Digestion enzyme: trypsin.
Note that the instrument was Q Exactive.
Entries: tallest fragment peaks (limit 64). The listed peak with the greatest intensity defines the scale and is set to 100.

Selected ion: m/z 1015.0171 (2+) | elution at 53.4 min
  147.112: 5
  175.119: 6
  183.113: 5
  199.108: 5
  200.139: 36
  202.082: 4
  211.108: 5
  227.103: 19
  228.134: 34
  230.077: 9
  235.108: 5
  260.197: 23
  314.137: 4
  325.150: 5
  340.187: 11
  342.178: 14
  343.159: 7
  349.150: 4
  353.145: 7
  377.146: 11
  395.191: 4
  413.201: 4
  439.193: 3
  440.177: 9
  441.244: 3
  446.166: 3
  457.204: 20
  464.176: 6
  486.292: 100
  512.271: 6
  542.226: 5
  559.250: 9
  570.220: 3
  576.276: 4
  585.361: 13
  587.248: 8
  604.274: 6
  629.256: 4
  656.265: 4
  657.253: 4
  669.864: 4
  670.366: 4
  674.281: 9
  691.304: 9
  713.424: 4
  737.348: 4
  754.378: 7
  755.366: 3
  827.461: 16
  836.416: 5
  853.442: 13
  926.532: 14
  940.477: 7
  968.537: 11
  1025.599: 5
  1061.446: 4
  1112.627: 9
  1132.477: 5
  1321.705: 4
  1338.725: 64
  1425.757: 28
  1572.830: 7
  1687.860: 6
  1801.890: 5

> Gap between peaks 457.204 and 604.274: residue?
Between the peaks lies a gap of 147.070, matching phenylalanine (F), for which the residue mass is 147.068.

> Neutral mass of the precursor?
Mass (neutral) 2028.020 Da, computed as (m/z − 1.00728) × 2.

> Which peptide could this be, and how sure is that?
NLNDFSPESVVNQVPELK [high]

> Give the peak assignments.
{"y4": 486.292, "y12": 1338.725, "a2": 200.139, "b2": 228.134, "y13": 1425.757, "y2": 260.197, "b4": 457.204, "int(PE)": 227.103, "y7": 827.461, "y8": 926.532, "b3": 342.178, "y5": 585.361, "int(NDF)": 377.146, "int(PEL)": 340.187, "int(ND)": 230.077, "b4-NH3": 440.177, "y10": 1112.627, "b6-NH3": 674.281, "b6": 691.304, "b5-NH3": 587.248, "y14": 1572.830, "int(LND)": 343.159, "b5": 604.274, "int(PESVV)": 512.271, "int(NDFS)": 464.176, "y15": 1687.860, "y9": 1025.599, "b2-NH3": 211.108, "int(FS)": 235.108, "b3-NH3": 325.150, "y16": 1801.890, "int(PE-CO)": 199.108, "y1": 147.112, "int(SPE)": 314.137, "y6": 713.424, "int(PESV)": 413.201, "y12(2+) isotope": 670.366, "a5": 576.276, "y12-NH3": 1321.705, "y12(2+)": 669.864, "int(ND-CO)": 202.082, "int(VVNQ)": 441.244, "b4-H2O": 439.193}

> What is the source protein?
Type VI secretion system-associated protein (MXAN_4807, Q1D305), residues 97 to 114.

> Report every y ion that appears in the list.
y1, y2, y4, y5, y6, y7, y8, y9, y10, y12, y13, y14, y15 and y16.